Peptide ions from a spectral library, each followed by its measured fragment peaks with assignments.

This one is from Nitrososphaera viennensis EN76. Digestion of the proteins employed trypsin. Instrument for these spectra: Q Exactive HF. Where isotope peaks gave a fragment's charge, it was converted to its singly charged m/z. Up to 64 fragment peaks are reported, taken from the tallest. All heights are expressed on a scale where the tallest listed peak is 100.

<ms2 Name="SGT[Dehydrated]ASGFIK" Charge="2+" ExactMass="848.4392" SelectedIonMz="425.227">
<mz_values>60.045 64.978 70.066 71.086 72.081 74.061 84.045 84.081 85.102 86.097 110.071 120.081 127.087 129.102 130.086 136.076 143.118 145.061 147.106 147.113 155.070 155.081 158.092 158.964 175.119 183.113 184.108 201.123 210.843 212.102 241.130 254.939 260.196 271.139 289.907 292.129 299.135 324.689 329.907 331.679 338.182 348.925 372.706 381.684 403.162 406.843 407.263 407.828 443.189 446.201 453.208 464.286 475.230 503.223 551.318 562.263 572.247 590.257 616.309 622.355 623.312 662.351 705.392 762.413</mz_values>
<intensity_values>10.7 16.0 7.0 12.3 6.0 4.0 13.1 12.8 6.7 28.1 2.0 6.2 4.6 17.4 17.3 2.3 1.8 2.1 2.0 26.5 11.6 5.2 2.1 100.0 3.7 2.6 2.9 4.0 3.9 1.6 1.6 1.7 7.0 10.9 3.2 5.8 2.8 1.6 1.7 4.2 5.9 2.1 2.1 2.2 2.2 2.1 1.9 3.8 2.0 1.9 4.0 3.8 1.7 4.9 19.6 2.1 2.3 7.9 2.1 9.5 2.3 3.8 14.6 41.2</intensity_values>
<annotation>"a1" "" "" "" "" "" "" "Imm-K-NH3" "" "Imm-L/I" "" "Imm-F" "" "y1-H2O" "y1-NH3" "" "" "b2" "" "y1" "" "" "" "" "" "" "" "" "" "internal-GT[Dehydrated]A" "" "" "y2" "a4" "" "internal-SGF" "b4" "" "" "" "" "" "y8-H2O++" "" "" "" "y3" "" "b6" "" "" "y4" "" "" "y5" "a7" "b7-H2O" "b7" "" "y6" "" "" "y7" "y8"</annotation>
</ms2>
Confidence: 90%